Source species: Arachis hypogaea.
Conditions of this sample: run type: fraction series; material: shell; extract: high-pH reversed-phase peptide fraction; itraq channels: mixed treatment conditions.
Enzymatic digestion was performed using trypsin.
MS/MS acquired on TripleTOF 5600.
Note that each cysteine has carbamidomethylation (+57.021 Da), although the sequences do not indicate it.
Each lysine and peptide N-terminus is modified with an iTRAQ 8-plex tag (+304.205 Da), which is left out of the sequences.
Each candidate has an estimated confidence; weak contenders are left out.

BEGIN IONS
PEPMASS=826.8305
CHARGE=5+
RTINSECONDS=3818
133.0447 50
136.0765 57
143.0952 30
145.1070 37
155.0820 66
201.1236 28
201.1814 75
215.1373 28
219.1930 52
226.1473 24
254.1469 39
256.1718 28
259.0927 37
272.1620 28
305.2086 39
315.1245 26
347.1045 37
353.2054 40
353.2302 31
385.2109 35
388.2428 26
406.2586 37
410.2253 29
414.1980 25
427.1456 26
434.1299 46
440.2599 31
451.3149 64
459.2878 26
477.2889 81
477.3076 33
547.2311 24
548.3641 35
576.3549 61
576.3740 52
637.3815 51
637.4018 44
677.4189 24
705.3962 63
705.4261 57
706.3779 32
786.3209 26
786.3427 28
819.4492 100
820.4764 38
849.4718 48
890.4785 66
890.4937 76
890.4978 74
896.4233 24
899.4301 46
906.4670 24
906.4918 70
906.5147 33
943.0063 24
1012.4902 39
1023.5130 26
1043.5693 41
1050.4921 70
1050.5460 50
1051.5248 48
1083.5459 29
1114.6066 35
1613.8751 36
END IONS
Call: TAVENACPGVVSCADILALAAEISSVLAHGPDWK - 90%
PTMs: only the fixed ones | Precursor error: -6.7 ppm | Bonds covered: 14 of 33 | Precursor neutral mass: 4129.116 Da | Order not shown by the fragments: C7-L19, A20-E22, I23-L27, P31-D32
Interpreted peaks: 451.3149 -> y1, 637.4018 -> y2, 849.4718 -> y4, 906.4918 -> y5, 1043.5693 -> y6, 1114.6066 -> y7, 1613.8751 -> y12, 943.0063 -> y15^2+, 406.2586 -> b1, 477.2889 -> b2, 576.3740 -> b3, 705.3962 -> b4, 819.4492 -> b5, 890.4937 -> b6, 459.2878 -> b2-H2O, 548.3641 -> a3, 254.1469 -> internal-PGV, 414.1980 -> internal-AVEN, 434.1299 -> internal-SCAD